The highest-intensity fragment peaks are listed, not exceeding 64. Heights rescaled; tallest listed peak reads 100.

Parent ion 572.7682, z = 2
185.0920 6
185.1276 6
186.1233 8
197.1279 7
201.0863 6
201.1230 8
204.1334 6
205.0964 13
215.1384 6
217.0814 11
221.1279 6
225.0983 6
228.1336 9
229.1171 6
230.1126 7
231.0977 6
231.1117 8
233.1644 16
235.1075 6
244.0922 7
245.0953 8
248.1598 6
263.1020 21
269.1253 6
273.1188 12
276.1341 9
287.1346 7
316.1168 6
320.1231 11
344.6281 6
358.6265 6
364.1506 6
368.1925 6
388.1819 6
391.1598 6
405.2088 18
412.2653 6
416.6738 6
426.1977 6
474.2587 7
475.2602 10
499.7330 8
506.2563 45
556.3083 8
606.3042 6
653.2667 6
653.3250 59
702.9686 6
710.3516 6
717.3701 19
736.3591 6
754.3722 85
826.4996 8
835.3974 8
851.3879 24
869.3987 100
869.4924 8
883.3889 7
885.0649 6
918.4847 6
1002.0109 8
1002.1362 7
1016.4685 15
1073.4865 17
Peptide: AGFDTFTTER
Est. probability: 99%
Elemental formula: C50H73N13O18 | Theoretical neutral mass: 1143.5197 Da | Precursor error: +1.9 ppm | Explained intensity: 61% | Bonds covered: 7 of 9 | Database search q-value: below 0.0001 | Precursor neutral mass: 1143.522 Da | Residues whose order the peaks leave open: T8-R10
Assignments: 205.0964 [int. GF], 217.0814 [int. DT], 231.0977 [int. TE], 235.1075 [int. FD-CO], 263.1020 [int. FD], 276.1341 [b3], 287.1346 [y2-NH3], 320.1231 [int. GFD], 364.1506 [int. FDT], 388.1819 [y3-NH3], 391.1598 [b4], 405.2088 [y3], 426.1977 [y7-H2O^2+], 499.7330 [y8-H2O^2+], 506.2563 [y4], 653.3250 [y5], 736.3591 [y6-H2O], 754.3722 [y6], 851.3879 [y7-H2O], 869.3987 [y7], 1016.4685 [y8], 1073.4865 [y9]

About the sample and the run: Sample organism: Chlorobaculum tepidum TLS. Experimental condition: material: whole cell lysate; time: 40 hours post incubation. Proteolysis: trypsin. These are HCD spectra.